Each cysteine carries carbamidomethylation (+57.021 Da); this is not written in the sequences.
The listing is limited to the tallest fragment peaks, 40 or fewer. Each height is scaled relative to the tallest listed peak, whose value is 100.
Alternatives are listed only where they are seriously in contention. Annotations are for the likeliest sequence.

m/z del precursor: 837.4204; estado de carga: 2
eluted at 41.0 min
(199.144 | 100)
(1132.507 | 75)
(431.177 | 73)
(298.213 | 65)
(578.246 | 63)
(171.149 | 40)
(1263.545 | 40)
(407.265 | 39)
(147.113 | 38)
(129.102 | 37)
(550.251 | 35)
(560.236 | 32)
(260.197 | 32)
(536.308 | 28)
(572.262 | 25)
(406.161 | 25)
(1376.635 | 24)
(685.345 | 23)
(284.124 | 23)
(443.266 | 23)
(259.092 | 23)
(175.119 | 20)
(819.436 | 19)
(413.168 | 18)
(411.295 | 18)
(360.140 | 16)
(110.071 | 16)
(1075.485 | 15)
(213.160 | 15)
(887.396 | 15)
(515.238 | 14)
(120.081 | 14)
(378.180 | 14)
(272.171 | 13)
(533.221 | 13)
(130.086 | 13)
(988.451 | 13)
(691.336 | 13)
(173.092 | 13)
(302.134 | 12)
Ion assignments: y1 at 147.113, y3 at 378.180, y4 at 515.238, y5 at 572.262, y6 at 685.345, y8 at 887.396, y9 at 988.451, y10 at 1075.485, y11 at 1132.507, y12 at 1263.545, y13 at 1376.635, b2 at 199.144, b3 at 298.213, b4 at 411.295, y1-H2O at 129.102, y1-NH3 at 130.086, a2 at 171.149, int. VL at 213.160, int. VVLM at 443.266, H immonium at 110.071
Assignment: VVVLMGSTSDLGHCAK [almost certain, 99%]
Mods: only the fixed ones; Molecular formula: C70H120N20O23S2; Monoisotopic mass: 1672.8277 Da; Bonds covered: 12 of 15; Protein: Bifunctional phosphoribosylaminoimidazole carboxylase/phosphoribosylaminoimidazole succinocarboxamide synthetase (PAICS, G1T2V2); Protein's organism: Oryctolagus cuniculus

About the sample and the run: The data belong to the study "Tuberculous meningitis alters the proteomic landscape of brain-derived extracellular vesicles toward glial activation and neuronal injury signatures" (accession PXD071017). Biological source: Oryctolagus cuniculus. Experimental condition: material: brain-derived extracellular vesicles. Proteins were proteolysed with trypsin. Data were collected on Orbitrap Exploris 240.